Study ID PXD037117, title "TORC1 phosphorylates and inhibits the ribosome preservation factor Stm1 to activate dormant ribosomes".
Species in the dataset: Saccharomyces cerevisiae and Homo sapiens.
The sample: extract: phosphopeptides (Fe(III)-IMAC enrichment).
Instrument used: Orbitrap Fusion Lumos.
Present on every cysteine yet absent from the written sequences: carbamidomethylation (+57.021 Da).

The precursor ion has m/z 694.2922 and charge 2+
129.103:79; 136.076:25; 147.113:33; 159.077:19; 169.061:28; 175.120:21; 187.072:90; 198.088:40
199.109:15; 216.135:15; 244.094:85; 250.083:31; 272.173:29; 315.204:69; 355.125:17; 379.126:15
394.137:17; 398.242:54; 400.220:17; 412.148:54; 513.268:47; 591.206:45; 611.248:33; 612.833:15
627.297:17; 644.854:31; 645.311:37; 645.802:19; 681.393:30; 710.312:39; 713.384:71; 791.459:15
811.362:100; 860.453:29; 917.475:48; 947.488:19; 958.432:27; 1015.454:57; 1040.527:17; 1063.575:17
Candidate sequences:
#1 EGGEGFTVDT[+79.9663]PAK (99%)
Calculated mass: 1386.5704 Da; Precursor error: -0.4 ppm; Explained intensity: 71%; Backbone bonds with an ion: 9 of 12; Measured neutral mass: 1386.570 Da
Interpreted peaks:
129.103:79 <y1-H2O>; 136.076:25 <?>; 147.113:33 <y1>; 159.077:19 <a2>; 169.061:28 <b2-H2O>; 175.120:21 <?>; 187.072:90 <b2>; 198.088:40 <?>
199.109:15 <?>; 216.135:15 <?>; 244.094:85 <b3>; 250.083:31 <?>; 272.173:29 <?>; 315.204:69 <y3>; 355.125:17 <b4-H2O>; 379.126:15 <?>
394.137:17 <?>; 398.242:54 <y4-H3PO4>; 400.220:17 <?>; 412.148:54 <b5-H2O>; 513.268:47 <y5-H3PO4>; 591.206:45 <?>; 611.248:33 <y5>; 612.833:15 <?>
627.297:17 <?>; 644.854:31 <?>; 645.311:37 <precursor-H3PO4++>; 645.802:19 <precursor-H3PO4++ iso1>; 681.393:30 <?>; 710.312:39 <y6>; 713.384:71 <y7-H3PO4>; 791.459:15 <?>
811.362:100 <y7>; 860.453:29 <y8-H3PO4>; 917.475:48 <y9-H3PO4>; 947.488:19 <?>; 958.432:27 <y8>; 1015.454:57 <y9>; 1040.527:17 <?>; 1063.575:17 <?>